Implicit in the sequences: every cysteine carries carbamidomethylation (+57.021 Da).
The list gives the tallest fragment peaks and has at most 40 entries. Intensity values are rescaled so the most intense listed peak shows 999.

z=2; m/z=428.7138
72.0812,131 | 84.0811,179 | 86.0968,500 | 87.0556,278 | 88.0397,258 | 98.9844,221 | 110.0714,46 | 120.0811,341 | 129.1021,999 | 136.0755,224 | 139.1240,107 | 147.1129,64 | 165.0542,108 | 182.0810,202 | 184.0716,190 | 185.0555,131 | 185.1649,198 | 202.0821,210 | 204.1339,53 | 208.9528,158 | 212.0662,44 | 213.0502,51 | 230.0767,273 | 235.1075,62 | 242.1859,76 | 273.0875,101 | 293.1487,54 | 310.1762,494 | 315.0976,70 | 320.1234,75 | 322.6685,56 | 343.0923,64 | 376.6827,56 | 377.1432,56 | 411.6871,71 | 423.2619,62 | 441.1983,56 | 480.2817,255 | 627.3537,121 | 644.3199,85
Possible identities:
* NDFGIKY	high
Mods: none
Theoretical neutral mass: 855.4127 Da
Precursor error: +0.4 ppm
Share of listed intensity explained: 55%
Backbone bonds with an ion: 5 of 6
From protein: Phosphoglucomutase (SMACR_04221, A0A8S8ZTC5)
Taxon: Sordaria macrospora
Specificity: one end was not made by the enzyme
Residues the ladder does not order: N1-D2
What each peak is: 86.10 [imm L/I]; 310.18 [y2]; 120.08 [imm F]; 87.06 [a1]; 230.08 [b2]; 88.04 [imm D]; 480.28 [y4]; 136.08 [imm Y]; 202.08 [a2]; 182.08 [y1]; 84.08 [imm K-17]; 627.35 [y5]; 242.19 [int. IK]; 320.12 [int. DFG]; 423.26 [y3]; 377.14 [b3]; 293.15 [y2-17]; 213.05 [b2-17]; 212.07 [b2-18]

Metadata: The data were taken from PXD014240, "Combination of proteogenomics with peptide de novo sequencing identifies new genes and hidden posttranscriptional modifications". Species of origin: Sordaria macrospora. Cleaved with trypsin.